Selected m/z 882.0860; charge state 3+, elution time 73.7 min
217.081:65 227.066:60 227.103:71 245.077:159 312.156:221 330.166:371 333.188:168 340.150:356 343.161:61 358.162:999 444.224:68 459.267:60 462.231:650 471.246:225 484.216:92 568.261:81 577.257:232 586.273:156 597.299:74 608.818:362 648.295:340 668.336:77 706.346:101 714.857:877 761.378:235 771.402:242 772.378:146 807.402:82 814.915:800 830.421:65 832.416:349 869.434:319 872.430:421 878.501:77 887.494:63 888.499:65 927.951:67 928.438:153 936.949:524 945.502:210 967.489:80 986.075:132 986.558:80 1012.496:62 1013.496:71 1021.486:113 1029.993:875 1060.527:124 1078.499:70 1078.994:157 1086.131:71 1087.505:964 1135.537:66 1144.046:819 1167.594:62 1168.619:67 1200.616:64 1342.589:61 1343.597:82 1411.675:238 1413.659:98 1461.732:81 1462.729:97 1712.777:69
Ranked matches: {"[Formyl]-DTILDWEDSLPDRDLALADEASR": "80%", "DT[Formyl]ILDWEDSLPDRDLALADEASR": "10%"}
The site of the modification is ambiguous.
Species: Homo sapiens
Precursor neutral mass: 2643.236 Da
Fragment matches for the leading candidate:
217.081 65 a2
227.066 60 b2-18
227.103 71 ?
245.077 159 b2
312.156 221 ?
330.166 371 a3
333.188 168 y3
340.150 356 b3-18
343.161 61 ?
358.162 999 b3
444.224 68 y4-18
459.267 60 ?
462.231 650 y4
471.246 225 b4
484.216 92 int(PDRD)
568.261 81 b5-18
577.257 232 y5
586.273 156 b5
597.299 74 int(PDRDL)
608.818 362 y11^2+
648.295 340 y6
668.336 77 int(PDRDLA)
706.346 101 y13-17^2+
714.857 877 y13^2+
761.378 235 y7
771.402 242 y14^2+
772.378 146 ?
807.402 82 ?
814.915 800 y15^2+
830.421 65 ?
832.416 349 y8
869.434 319 ?
872.430 421 y16^2+
878.501 77 ?
887.494 63 ?
888.499 65 ?
927.951 67 y17-18^2+
928.438 153 y17-17^2+
936.949 524 y17^2+
945.502 210 y9
967.489 80 ?
986.075 132 ?
986.558 80 ?
1012.496 62 ?
1013.496 71 ?
1021.486 113 y18-17^2+
1029.993 875 y18^2+
1060.527 124 y10
1078.499 70 y19-18^2+
1078.994 157 y19-17^2+
1086.131 71 ?
1087.505 964 y19^2+
1135.537 66 y20-17^2+
1144.046 819 y20^2+
1167.594 62 ?
1168.619 67 ?
1200.616 64 ?
1342.589 61 ?
1343.597 82 ?
1411.675 238 y13-17
1413.659 98 ?
1461.732 81 ?
1462.729 97 ?
1712.777 69 ?

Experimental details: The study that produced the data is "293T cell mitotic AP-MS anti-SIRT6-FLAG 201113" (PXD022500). Species: Homo sapiens. Recorded for this sample: strain: HEK293T; material: cells; treatment: paclitaxel (mitotic arrest); time: mitosis; medium: DMEM with 10% fetal bovine serum; extract: anti-FLAG immunoprecipitation, in-gel digest. enzyme=trypsin. Mass spectrometer: Q Exactive HF. Fragmentation method: HCD.